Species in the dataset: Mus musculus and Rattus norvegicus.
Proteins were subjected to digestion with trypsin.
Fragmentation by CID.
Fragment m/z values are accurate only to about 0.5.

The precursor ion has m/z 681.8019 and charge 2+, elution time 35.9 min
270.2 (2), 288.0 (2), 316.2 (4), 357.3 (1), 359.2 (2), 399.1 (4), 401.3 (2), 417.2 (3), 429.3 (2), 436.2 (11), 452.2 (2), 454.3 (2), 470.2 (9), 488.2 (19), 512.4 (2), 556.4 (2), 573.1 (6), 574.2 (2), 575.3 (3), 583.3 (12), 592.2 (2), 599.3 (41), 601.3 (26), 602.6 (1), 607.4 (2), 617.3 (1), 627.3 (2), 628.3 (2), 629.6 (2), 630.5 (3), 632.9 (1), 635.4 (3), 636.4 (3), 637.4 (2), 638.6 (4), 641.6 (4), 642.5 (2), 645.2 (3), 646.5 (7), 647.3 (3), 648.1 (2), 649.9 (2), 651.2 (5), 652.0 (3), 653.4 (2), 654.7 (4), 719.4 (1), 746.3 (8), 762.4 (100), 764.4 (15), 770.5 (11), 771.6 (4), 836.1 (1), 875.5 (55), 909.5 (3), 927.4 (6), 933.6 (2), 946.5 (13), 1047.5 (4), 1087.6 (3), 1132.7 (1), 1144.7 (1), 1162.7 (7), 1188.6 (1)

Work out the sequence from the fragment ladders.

The neutral mass of the precursor (m/z 681.8019, 2+) is 1361.589 Da.

We read the y series from the C-terminus, starting from water plus a proton (19.018):
y(n) 436.2: +417.2 = a gap of unknown composition
y(n) 599.3: +163.1 = Y
y(n) 762.4: +163.1 = Y
y(n) 875.5: +113.1 = L/I
y(n) 946.5: +71.0 = A
y(n) 1047.5: +101.0 = T
y(n) 1162.7: +115.2 = D
Step from the last y ion to MH+: 199.9 = possibly A + E, or L/I + S, or T + V (order not shown)

Stepping through the b ions from the N-terminus, beginning from a proton (1.007):
b(n) 316.2: +315.2 = possibly E + W (order not shown)
b(n) 417.2: +101.0 = T
b(n) 488.2: +71.0 = A
b(n) 601.3: +113.1 = L/I
b(n) 764.4: +163.1 = Y
b(n) 927.4: +163.0 = Y
b(n) 1087.6: +160.2 = C(+57.02)
Whole peptide (MH+, less water) minus the last b ion: 257.0 = possibly A + W, or C(+57.02) + P, or E + K/Q, or R + T (order not shown)

From these steps alone: [199.9]DTALYYC[Carbamidomethyl][257.0]. Mass does not tell L from I, so L stands for either.

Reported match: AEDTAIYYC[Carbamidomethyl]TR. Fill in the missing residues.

199.9 Da is AE, whose residues add up to 200.080.
257.0 Da is TR, whose residues add up to 257.149.
Calculated mass 1361.592 Da; observed 1361.589 Da.

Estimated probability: 0.99
Marked peaks:
436.2 → y3
599.3 → y4
762.4 → y5
875.5 → y6
946.5 → y7
1047.5 → y8
1162.7 → y9
646.5 → y10^2
316.2 → b3
417.2 → b4
488.2 → b5
601.3 → b6
764.4 → b7
927.4 → b8
1087.6 → b9
399.1 → b4-H2O
470.2 → b5-H2O
583.3 → b6-H2O
746.3 → b7-H2O
909.5 → b8-H2O
288.0 → a3